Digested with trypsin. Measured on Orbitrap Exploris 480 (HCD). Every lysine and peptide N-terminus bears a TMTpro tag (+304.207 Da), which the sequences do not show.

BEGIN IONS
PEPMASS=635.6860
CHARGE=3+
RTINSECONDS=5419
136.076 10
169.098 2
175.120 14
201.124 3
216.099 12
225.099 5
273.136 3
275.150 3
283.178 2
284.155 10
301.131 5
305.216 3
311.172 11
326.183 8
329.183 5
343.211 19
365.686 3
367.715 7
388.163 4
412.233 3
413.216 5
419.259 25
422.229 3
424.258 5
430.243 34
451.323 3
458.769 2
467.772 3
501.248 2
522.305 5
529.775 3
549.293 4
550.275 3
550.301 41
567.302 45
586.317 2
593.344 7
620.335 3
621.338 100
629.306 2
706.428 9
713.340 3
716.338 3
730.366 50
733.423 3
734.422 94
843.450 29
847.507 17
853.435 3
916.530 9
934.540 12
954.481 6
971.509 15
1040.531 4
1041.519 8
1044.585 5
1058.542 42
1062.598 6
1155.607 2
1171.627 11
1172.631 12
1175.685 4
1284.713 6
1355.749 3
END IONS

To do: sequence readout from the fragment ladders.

Given a precursor m/z of 635.6860 and a charge of 3+, the neutral mass equals 1904.036 Da.

y series, C-terminal residue first, counted from water plus a proton (19.018):
y1 175.120: +156.102 = R
y3 343.211: +168.091 = maybe A + P; order not shown
y4 430.243: +87.032 = S
y5 567.302: +137.059 = H
y6 730.366: +163.064 = Y
y7 843.450: +113.084 = L/I
y8 971.509: +128.059 = Q
y9 1058.542: +87.033 = S
y10 1171.627: +113.085 = L/I
y11 1284.713: +113.086 = L/I
y12 1355.749: +71.036 = A
Whole peptide (MH+) minus the last y ion: 549.29 = maybe M + N, after taking off the terminal +304.21; order not shown

b ladder as read from the N-terminus, with a proton (1.007) as the base:
b1 419.259: +418.252 = N with the terminal +304.21
b2 550.301: +131.042 = M
b3 621.338: +71.037 = A
b4 734.422: +113.084 = L/I
b5 847.507: +113.085 = L/I
b6 934.540: +87.033 = S
b7 1062.598: +128.058 = Q
b8 1175.685: +113.087 = L/I

Partial sequence: NMALLSQLYHS[gap 168.091]R. L is written for L/I.

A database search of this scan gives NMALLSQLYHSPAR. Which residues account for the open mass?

168.091 = PA (calculated 168.090)
The whole peptide comes to 1904.026 Da, against 1904.036 measured.

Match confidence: 0.99
Labelled peaks:
* 136.08 = imm Y
* 169.10 = internal PA
* 175.12 = y1
* 201.12 = internal LS
* 216.10 = internal SQ
* 225.10 = internal HS
* 273.14 = internal YH-CO
* 275.15 = y5-H2O^2+
* 284.16 = y5^2+
* 301.13 = internal YH
* 305.22 = cleaved tag
* 311.17 = internal LSQ-H2O
* 326.18 = y3-NH3
* 329.18 = internal LSQ
* 343.21 = y3
* 365.69 = y6^2+
* 388.16 = internal YHS
* 412.23 = y4-H2O
* 413.22 = y4-NH3
* 419.26 = b1
* 422.23 = y7^2+
* 430.24 = y4
* 501.25 = internal LYHS
* 522.31 = a2
* 529.78 = y9^2+
* 549.29 = y5-H2O
* 550.28 = y5-NH3
* 550.30 = b2
* 567.30 = y5
* 586.32 = y10^2+
* 593.34 = a3
* 621.34 = b3
* 706.43 = a4
* 713.34 = y6-NH3
* 730.37 = y6
* 734.42 = b4
* 843.45 = y7
* 847.51 = b5
* 916.53 = b6-H2O
* 934.54 = b6
* 954.48 = y8-NH3
* 971.51 = y8
* 1040.53 = y9-H2O
* 1041.52 = y9-NH3
* 1044.59 = b7-H2O
* 1058.54 = y9
* 1062.60 = b7
* 1171.63 = y10
* 1172.63 = y10 M+1
* 1175.69 = b8
* 1284.71 = y11
* 1355.75 = y12